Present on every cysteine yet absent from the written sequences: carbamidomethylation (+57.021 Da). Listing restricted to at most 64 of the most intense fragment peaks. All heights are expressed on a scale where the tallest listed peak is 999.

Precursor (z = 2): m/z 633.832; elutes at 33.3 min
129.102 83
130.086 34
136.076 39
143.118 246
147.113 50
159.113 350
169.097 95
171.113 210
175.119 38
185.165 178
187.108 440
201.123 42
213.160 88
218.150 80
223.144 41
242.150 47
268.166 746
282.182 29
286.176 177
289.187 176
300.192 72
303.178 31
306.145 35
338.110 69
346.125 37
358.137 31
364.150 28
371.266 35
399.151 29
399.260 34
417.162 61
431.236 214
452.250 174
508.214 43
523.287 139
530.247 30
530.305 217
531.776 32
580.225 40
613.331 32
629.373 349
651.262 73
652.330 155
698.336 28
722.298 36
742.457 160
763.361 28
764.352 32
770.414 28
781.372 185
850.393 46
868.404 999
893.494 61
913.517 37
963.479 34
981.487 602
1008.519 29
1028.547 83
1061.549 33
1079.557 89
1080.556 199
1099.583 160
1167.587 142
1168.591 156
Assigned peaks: 147.113 y1 +K | 218.150 y2 +A | 289.187 y3 +A | 452.250 y4 +Y | 523.287 y5 +A | 652.330 y6 +E | 781.372 y7 +E | 868.404 y8 +S | 981.487 y9 +L | 1080.556 y10 +V | 1167.587 y11 +S | 187.108 b2 +VS | 286.176 b3 +V | 399.260 b4 +L | 129.102 y1-H2O | 130.086 y1-NH3 | 201.123 y2-NH3 | 763.361 y7-H2O | 764.352 y7-NH3 | 850.393 y8-H2O | 963.479 y9-H2O | 531.776 y10-H2O^2 | 169.097 b2-H2O | 268.166 b3-H2O | 159.113 a2 | 371.266 a4 | 185.165 int. VL-CO | 213.160 int. VL | 282.182 int. SVL-H2O | 300.192 int. SVL | 306.145 int. AYA | 346.125 int. SEE | 364.150 int. EAY | 417.162 int. SEEA | 136.076 imm(Y) | 1168.591 y11+i
Candidate: VSVLSEEAYAAK
P(correct): 99%
Modified residues: none | Monoisotopic mass: 1265.6503 Da | Intensity explained: 70% | Backbone bonds with an ion: 11 of 11 | Protein's organism: Prevotella intermedia

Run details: Sample: Prevotella intermedia ATCC 25611 = DSM 20706. Sample conditions: strain: ATCC 25611. The protein sample was treated with trypsin for digestion. The mass spectrometer used for acquisition was Orbitrap Fusion Lumos.